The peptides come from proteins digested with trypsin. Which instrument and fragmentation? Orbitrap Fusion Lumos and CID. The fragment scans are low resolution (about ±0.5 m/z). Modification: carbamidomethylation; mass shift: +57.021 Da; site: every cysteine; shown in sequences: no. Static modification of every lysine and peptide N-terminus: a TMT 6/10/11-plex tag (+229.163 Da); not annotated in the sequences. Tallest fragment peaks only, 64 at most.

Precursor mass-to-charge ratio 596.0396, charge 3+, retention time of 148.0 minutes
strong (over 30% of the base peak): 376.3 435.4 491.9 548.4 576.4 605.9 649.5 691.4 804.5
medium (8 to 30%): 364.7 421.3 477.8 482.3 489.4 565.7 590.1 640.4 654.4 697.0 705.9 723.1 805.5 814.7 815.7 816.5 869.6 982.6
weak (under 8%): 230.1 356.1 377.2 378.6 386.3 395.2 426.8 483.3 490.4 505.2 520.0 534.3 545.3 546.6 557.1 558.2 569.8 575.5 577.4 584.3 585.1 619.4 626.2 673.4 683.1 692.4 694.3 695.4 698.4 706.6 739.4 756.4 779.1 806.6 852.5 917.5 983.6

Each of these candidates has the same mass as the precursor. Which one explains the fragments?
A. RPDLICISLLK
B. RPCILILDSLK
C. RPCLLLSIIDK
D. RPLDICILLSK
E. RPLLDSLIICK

Answer: B (RPCILILDSLK). Matched ions (b and y): 8 for A, 18 for B, 12 for C, 8 for D and 8 for E.

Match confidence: 0.99
Assignments: 376.3: y1, 489.4: y2, 576.4: y3, 691.4: y4, 804.5: y5, 917.5: y6, 386.3: b1, 756.4: b4, 869.6: b5, 435.4: b5^2, 982.6: b6, 491.9: b6^2, 548.4: b7^2, 605.9: b8^2, 649.5: b9^2, 705.9: b10^2, 673.4: y4-H2O, 739.4: b4-NH3, 852.5: b5-NH3, 640.4: b9-H2O^2, 697.0: b10-H2O^2, 590.1: precursor-H2O^3, 377.2: y1 M+1, 490.4: y2 M+1, 577.4: y3 M+1, 692.4: y4 M+1, 805.5: y5 M+1, 983.6: b6 M+1